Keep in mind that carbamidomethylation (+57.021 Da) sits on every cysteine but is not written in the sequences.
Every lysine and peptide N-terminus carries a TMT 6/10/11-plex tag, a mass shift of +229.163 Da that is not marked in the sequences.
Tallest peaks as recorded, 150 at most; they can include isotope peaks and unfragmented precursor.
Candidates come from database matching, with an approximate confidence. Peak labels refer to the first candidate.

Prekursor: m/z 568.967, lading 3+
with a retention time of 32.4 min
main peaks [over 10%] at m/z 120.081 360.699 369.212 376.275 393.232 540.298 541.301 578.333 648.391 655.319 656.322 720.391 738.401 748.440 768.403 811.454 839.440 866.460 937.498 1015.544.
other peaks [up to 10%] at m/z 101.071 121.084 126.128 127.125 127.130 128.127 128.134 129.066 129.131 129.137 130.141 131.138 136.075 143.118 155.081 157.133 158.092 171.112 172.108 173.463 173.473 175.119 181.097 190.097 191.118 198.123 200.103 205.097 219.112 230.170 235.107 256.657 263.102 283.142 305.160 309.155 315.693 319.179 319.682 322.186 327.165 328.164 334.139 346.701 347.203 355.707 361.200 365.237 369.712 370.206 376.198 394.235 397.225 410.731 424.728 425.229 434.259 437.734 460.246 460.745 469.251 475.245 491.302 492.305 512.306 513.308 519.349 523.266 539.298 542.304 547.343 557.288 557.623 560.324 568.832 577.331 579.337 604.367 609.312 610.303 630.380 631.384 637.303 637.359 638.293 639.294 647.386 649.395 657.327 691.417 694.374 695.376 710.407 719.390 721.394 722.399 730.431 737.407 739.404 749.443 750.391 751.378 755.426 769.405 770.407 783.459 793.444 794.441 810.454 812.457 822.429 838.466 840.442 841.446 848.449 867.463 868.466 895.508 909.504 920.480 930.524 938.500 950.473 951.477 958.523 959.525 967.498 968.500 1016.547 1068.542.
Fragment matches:
m/z 101.071: imm. Q
m/z 120.081: imm. F
m/z 121.084: imm. F 13C
m/z 126.128: reporter ion
m/z 127.125: reporter ion
m/z 127.130: reporter ion
m/z 128.127: reporter ion
m/z 128.134: reporter ion
m/z 129.131: reporter ion
m/z 129.137: reporter ion
m/z 130.141: reporter ion
m/z 131.138: reporter ion
m/z 136.075: imm. Y
m/z 158.092: y(1)-NH3
m/z 172.108: internal QA-CO
m/z 175.119: y(1)
m/z 191.118: internal FA-CO
m/z 200.103: internal QA
m/z 219.112: internal FA
m/z 230.170: whole tag
m/z 235.107: internal N[Deamidated]F-CO
m/z 263.102: internal N[Deamidated]F
m/z 305.160: y(2)-NH3
m/z 309.155: internal PTQ-H2O
m/z 322.186: y(2)
m/z 327.165: internal PTQ
m/z 328.164: y(5)²⁺
m/z 334.139: internal N[Deamidated]FA
m/z 365.237: a(1)
m/z 376.198: y(3)-NH3
m/z 393.232: b(1)
m/z 394.235: b(1) 13C
m/z 512.306: a(2)
m/z 513.308: a(2) 13C
m/z 523.266: y(4)-NH3
m/z 540.298: b(2)
m/z 541.301: b(2) 13C
m/z 542.304: b(2) 13C2
m/z 637.359: b(3)
m/z 638.293: y(5)-NH3
m/z 639.294: y(5)-NH3 13C
m/z 655.319: y(5)
m/z 656.322: y(5) 13C
m/z 657.327: y(5) 13C2
m/z 710.407: a(4)
m/z 720.391: b(4)-H2O
m/z 721.394: b(4)-H2O 13C
m/z 722.399: b(4)-H2O 13C2
m/z 738.401: b(4)
m/z 739.404: b(4) 13C
m/z 751.378: y(6)-NH3
m/z 768.403: y(6)
m/z 769.405: y(6) 13C
m/z 770.407: y(6) 13C2
m/z 838.466: a(5)
m/z 839.440: y(7)
m/z 840.442: y(7) 13C
m/z 841.446: y(7) 13C2
m/z 848.449: b(5)-H2O
m/z 866.460: b(5)
m/z 867.463: b(5) 13C
m/z 868.466: b(5) 13C2
m/z 909.504: a(6)
m/z 937.498: b(6)
m/z 938.500: b(6) 13C
m/z 950.473: y(8)-NH3
m/z 951.477: y(8)-NH3 13C
m/z 967.498: y(8)
m/z 968.500: y(8) 13C
m/z 1068.542: y(9)
Candidate: YFPTQALN[Deamidated]FAFR [probable]
Modifications: deamidation on N8
Calculated mass: 1703.8874 Da
Matched intensity: 63%
Bonds covered: 9 of 11
Protein's organism: Chaetomium thermophilum
Neutral mass: 1703.879 Da

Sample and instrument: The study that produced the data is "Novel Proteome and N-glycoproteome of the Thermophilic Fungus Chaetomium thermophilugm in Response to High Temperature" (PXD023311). The sample was obtained from Thermochaetoides thermophila. Sample conditions: strain: CGMCC 3.17990; material: mycelium; medium: CCM medium; time: 3 days growth; temperature: 30, 50 and 55 °C mixed in one TMT set; fraction: 4. Proteins were subjected to digestion with trypsin. The spectra come from Q Exactive Plus, and fragmentation was by HCD.